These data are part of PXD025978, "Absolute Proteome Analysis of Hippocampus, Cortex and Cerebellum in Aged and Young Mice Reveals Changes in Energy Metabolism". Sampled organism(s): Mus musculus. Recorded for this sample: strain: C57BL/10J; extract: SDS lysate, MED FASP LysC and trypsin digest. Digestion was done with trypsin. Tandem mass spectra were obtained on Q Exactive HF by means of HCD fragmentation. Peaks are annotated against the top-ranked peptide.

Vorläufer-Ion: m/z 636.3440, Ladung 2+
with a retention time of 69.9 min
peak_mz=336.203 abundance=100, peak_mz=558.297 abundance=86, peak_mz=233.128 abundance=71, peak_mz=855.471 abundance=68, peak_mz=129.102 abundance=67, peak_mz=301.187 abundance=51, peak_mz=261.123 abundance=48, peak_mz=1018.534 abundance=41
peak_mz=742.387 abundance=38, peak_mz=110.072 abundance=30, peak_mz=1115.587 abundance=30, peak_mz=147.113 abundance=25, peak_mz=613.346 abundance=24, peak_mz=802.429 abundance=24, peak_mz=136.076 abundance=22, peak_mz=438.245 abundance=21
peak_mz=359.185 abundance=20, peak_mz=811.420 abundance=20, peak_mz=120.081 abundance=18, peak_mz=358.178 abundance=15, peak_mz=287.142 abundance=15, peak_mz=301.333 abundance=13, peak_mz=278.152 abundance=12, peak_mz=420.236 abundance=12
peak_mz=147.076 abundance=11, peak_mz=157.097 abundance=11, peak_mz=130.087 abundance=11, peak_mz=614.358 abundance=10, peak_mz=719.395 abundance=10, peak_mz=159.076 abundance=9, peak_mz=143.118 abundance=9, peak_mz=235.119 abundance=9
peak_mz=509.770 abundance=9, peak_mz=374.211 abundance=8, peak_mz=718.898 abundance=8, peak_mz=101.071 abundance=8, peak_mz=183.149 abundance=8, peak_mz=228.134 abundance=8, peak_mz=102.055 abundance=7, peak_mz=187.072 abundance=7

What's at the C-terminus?
Lysine [K].

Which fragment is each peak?
147.113 = y1, 613.346 = y4, 742.387 = y5, 855.471 = y6, 1018.534 = y7, 509.770 = y7 2+, 1115.587 = y8, 558.297 = y8 2+, 157.097 = b2, 130.087 = y1-NH3, 129.102 = a2, 233.128 = int. PY-CO, 261.123 = int. PY, 102.055 = immonium E, 120.081 = immonium F, 136.076 = immonium Y

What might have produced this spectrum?
GVPYLEFRYK
Match probability: 99%

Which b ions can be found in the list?
b2.

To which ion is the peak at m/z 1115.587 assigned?
The peak at m/z 1115.587 comes from y8, that is, the last 8 residues (PYLEFRYK), charge 1+.

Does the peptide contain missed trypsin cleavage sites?
Total missed: 1 (after R8).